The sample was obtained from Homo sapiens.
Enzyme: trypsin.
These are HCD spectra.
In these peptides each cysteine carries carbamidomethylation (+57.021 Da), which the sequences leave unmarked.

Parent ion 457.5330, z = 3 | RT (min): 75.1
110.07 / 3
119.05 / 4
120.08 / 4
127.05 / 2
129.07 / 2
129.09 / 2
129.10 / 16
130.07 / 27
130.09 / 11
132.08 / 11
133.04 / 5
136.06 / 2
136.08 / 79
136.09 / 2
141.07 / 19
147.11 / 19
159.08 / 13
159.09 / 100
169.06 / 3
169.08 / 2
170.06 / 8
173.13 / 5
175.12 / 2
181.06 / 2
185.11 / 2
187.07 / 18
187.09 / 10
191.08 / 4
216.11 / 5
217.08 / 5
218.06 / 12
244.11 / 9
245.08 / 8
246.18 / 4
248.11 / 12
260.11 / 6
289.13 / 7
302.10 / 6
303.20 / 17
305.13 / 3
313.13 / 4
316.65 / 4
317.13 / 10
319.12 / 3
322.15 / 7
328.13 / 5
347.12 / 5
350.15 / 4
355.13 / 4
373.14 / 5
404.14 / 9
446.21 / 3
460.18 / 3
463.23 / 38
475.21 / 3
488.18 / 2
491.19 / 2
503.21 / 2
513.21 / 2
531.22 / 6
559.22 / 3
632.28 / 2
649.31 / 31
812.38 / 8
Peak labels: [(147.11, "y(1)"), (246.18, "y(2)"), (303.20, "y(3)"), (463.23, "y(4)"), (649.31, "y(5)"), (812.38, "y(6)"), (187.07, "b(2)"), (129.10, "y(1)-H2O"), (130.09, "y(1)-NH3"), (446.21, "y(4)-NH3"), (632.28, "y(5)-NH3"), (316.65, "y(5)-NH3++"), (169.06, "b(2)-H2O"), (159.08, "a(2)"), (216.11, "GW-CO internal"), (217.08, "DE-CO internal"), (218.06, "CG internal"), (244.11, "GW internal"), (245.08, "DE internal"), (302.10, "DEG internal"), (317.13, "CGV internal"), (319.12, "WC-CO internal"), (347.12, "WC internal"), (404.14, "WCG internal"), (503.21, "WCGV internal"), (133.04, "C(cam) immonium"), (136.08, "Y immonium"), (159.09, "W immonium")]
Sequence: ADEGWYWCGVK, probability 0.99
Chemical formula: C63H83N15O18S
Calculated mass: 1369.5761 Da
Cleavages seen: 7 of 10
Protein match: Polymeric immunoglobulin receptor (PIGR, P01833)
Residues: 537-547
Protein's organism: Homo sapiens